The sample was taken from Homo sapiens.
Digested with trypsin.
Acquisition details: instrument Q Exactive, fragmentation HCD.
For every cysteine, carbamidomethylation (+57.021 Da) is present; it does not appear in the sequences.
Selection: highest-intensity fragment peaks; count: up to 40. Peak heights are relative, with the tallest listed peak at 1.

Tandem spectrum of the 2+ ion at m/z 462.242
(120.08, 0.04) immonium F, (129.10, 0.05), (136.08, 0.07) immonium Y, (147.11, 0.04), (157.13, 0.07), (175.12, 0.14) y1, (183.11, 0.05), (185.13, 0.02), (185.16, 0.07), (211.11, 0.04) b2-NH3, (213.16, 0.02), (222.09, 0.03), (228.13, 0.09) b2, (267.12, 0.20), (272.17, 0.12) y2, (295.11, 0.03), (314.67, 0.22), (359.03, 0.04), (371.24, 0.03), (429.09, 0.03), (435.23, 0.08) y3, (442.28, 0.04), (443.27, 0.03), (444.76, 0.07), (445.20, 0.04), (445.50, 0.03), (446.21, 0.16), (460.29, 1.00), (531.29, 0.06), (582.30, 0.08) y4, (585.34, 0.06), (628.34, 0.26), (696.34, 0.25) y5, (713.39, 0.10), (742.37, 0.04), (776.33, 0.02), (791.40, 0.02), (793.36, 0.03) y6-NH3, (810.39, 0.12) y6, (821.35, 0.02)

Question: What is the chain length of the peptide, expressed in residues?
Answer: A total of 7 residues.

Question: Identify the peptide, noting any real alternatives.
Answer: LNNFYPR
Probability correct: 99%